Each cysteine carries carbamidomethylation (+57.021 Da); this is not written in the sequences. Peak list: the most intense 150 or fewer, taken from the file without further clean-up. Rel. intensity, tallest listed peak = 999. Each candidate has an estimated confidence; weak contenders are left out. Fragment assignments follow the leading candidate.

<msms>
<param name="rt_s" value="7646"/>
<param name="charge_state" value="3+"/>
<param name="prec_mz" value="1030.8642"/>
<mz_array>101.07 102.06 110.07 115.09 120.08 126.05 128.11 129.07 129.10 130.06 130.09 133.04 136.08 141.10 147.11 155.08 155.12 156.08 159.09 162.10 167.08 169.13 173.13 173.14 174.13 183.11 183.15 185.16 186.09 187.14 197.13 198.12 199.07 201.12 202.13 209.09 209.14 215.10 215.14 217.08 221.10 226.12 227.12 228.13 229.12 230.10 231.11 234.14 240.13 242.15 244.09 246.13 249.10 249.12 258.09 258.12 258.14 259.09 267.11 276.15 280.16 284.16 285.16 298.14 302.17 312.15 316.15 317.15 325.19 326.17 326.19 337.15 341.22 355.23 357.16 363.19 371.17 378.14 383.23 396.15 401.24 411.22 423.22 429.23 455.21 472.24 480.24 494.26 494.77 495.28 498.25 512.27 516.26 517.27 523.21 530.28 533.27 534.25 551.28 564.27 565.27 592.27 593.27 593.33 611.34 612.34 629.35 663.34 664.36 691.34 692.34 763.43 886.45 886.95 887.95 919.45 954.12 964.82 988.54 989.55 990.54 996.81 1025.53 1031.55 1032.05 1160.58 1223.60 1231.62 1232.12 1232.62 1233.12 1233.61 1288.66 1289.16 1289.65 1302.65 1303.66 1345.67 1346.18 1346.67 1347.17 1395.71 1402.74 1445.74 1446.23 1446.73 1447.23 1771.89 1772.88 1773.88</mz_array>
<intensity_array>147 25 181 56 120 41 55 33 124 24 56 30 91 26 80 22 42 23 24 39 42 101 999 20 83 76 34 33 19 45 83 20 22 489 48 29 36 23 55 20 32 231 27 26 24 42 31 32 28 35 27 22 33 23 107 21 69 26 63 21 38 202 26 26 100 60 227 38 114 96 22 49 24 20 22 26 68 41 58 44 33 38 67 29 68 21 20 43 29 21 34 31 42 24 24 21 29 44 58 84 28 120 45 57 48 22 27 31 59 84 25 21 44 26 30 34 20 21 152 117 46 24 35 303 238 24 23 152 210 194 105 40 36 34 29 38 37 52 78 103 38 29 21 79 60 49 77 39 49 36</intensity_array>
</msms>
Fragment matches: 147.11 is y1 +K; 276.15 is y2 +E; 423.22 is y3 +F; 551.28 is y4 +Q; 664.36 is y5 +I; 763.43 is y6 +V; 988.54 is y8 +PQ; 494.77 is y8^2; 1231.62 is y10 +NE; 1302.65 is y11 +A; 1771.89 is y15; 886.45 is y15^2; 1345.67 is y23^2; 1445.74 is y25^2 +TV; 201.12 is b2 +TV; 302.17 is b3 +T; 401.24 is b4 +V; 516.26 is b5 +D; 629.35 is b6 +L; 129.10 is y1-18; 130.09 is y1-17; 258.14 is y2-18; 130.06 is y2-17^2; 533.27 is y4-18; 534.25 is y4-17; 183.11 is b2-18; 284.16 is b3-18; 383.23 is b4-18; 498.25 is b5-18; 611.34 is b6-18; 173.13 is a2; 169.13 is internal-PV-28; 186.09 is internal-AN; 197.13 is internal-PV; 198.12 is internal-PQ-28; 215.10 is internal-VD; 226.12 is internal-PQ; 228.13 is internal-QV; 229.12 is internal-DL; 230.10 is internal-PC-28; 242.15 is internal-IQ; 244.09 is internal-NE; 249.10 is internal-EH-18; 258.09 is internal-PC; 259.09 is internal-EE; 267.11 is internal-EH; 298.14 is internal-TVD-18; 316.15 is internal-TVD; 325.19 is internal-PQV; 326.17 is internal-DLP; 341.22 is internal-QVI; 357.16 is internal-VPC; 371.17 is internal-PCI; 378.14 is internal-EEH-18; 396.15 is internal-EEH; 429.23 is internal-TVDL; 455.21 is internal-PVEE; 592.27 is internal-PVEEH; 691.34 is internal-PVEEHV; 101.07 is Q immonium; 102.06 is E immonium; 110.07 is H immonium; 120.08 is F immonium; 133.04 is C(cam) immonium; 174.13 is a2 M+1; 202.13 is b2 M+1; 227.12 is internal-PQ M+1; 285.16 is b3-18 M+1; 317.15 is internal-TVD M+1; 326.19 is internal-PQV M+1; 495.28 is y8^2 M+1; 517.27 is b5 M+1; 593.27 is internal-PVEEH M+1; 612.34 is b6-18 M+1; 692.34 is internal-PVEEHV M+1; 886.95 is y15^2 M+1; 989.55 is y8 M+1; 990.54 is y8 M+2; 1232.62 is y10 M+1; 1303.66 is y11 M+1; 1346.18 is y23^2 M+1; 1346.67 is y23^2 M+2; 1347.17 is y23^2 M+3; 1446.23 is y25^2 M+1; 1446.73 is y25^2 M+2; 1447.23 is y25^2 M+3; 1772.88 is y15 M+1; 1773.88 is y15 M+2
Candidate sequences:
#1 TVTVDLPVEEHVPCIVANEPQVIQFEK (99%)
Mods: only the fixed ones | Mass error: -1.2 ppm | Matched intensity: 71% | Backbone bonds with an ion: 15 of 26 | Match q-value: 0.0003 | Source protein: BMA-HSP-110 (bma-hsp-110, A0A0K0IYH1) | Position in protein: 561-587 | Observed mass: 3089.571 Da | Stretches of unproven order: T1-V2, P7-V12, P13-V16, N18-E19, P20-Q21

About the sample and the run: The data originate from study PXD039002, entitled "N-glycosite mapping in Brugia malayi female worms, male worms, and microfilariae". The sample derives from Brugia malayi. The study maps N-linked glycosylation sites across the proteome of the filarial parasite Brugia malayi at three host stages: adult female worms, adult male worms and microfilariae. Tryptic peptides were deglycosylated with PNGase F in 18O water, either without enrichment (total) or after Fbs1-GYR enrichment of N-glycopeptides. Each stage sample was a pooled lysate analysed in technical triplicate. Sample details: material: microfilariae; time: microfilariae; treatment: PNGase F deglycosylation in 18O water; extract: total tryptic peptides (no enrichment). Protease: trypsin. Instrument = Q Exactive; fragmentation = HCD.